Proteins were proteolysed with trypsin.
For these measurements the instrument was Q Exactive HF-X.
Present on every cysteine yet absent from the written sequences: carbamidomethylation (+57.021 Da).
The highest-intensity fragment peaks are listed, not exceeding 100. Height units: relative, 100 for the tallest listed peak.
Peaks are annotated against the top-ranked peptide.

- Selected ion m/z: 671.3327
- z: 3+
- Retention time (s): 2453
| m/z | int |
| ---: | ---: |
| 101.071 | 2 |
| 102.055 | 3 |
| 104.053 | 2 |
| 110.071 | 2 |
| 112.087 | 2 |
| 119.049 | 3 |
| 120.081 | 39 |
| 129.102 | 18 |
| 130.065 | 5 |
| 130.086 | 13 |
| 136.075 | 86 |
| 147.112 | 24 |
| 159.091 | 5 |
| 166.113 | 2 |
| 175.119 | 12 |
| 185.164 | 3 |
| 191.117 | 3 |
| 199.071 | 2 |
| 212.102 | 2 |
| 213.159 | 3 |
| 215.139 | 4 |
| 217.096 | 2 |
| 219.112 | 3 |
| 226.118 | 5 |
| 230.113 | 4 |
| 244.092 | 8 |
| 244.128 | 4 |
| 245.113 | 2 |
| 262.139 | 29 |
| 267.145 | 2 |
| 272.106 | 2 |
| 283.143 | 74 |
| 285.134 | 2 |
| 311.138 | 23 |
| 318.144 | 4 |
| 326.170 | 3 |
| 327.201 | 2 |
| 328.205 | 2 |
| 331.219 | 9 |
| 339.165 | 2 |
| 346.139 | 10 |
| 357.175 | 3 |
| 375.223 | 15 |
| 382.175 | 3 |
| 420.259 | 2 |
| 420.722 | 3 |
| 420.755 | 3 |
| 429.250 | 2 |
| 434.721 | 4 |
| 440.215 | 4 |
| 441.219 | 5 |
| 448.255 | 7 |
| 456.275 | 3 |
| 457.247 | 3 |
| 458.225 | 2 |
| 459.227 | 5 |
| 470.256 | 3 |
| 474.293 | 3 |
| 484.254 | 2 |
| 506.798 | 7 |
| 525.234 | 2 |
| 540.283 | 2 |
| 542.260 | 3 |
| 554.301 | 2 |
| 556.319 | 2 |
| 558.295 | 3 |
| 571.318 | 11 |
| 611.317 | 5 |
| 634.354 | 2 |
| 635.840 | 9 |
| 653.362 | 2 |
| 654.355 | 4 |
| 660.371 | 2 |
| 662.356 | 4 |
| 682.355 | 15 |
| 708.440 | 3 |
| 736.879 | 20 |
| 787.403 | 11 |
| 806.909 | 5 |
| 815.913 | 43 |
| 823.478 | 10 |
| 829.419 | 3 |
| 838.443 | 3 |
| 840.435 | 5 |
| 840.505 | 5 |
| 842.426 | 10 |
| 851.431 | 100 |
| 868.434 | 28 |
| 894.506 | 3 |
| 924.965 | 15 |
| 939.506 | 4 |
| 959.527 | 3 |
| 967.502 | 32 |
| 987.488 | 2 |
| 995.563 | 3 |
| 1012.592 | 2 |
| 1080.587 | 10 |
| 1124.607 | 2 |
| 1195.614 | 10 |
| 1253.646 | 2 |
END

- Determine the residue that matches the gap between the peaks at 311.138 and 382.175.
  A residue mass of 71.037, that of alanine (A), matches the observed gap of 71.037.

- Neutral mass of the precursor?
  Neutral mass = 3 × (m/z − 1.00728) = 2010.976 Da.

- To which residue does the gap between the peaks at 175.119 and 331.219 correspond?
  A difference of 156.100 is observed; it matches arginine (R), residue mass 156.101.

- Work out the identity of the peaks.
  102.055 [immonium E]; 104.053 [immonium M]; 112.087 [immonium R-NH3]; 120.081 [immonium F]; 136.075 [immonium Y]; 166.113 [y2++]; 175.119 [y1]; 185.164 [int VL-CO]; 191.117 [int FA-CO]; 212.102 [int AGT-H2O]; 213.159 [int VL]; 219.112 [int FA]; 230.113 [int AGT]; 283.143 [a2]; 311.138 [b2]; 331.219 [y2]; 382.175 [b3]; 420.755 [y7++]; 456.275 [y8++]; 506.798 [y9++]; 556.319 [y4-NH3]; 571.318 [y10++]; 635.840 [y11++]; 662.356 [y12-H2O++]; 736.879 [y13++]; 787.403 [y14++]; 806.909 [y15-H2O++]; 815.913 [y15++]; 823.478 [y7-NH3]; 840.505 [y7]; 842.426 [y16-H2O++]; 851.431 [y16++]; 894.506 [y8-NH3]; 924.965 [y17++]; 995.563 [y9-NH3]; 1012.592 [y9]; 1124.607 [y10-NH3]; 1253.646 [y11-NH3]

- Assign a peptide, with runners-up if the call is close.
  YFAGTMAEETAPAVLERR
Assignment confidence: 0.99

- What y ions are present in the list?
  y1, y2, y7, y8, y9, y10, y11, y13, y14, y15, y16 and y17.

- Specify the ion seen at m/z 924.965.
  m/z 924.965 is identified as y17++, representing the last 17 residues (FAGTMAEETAPAVLERR), charge 2+.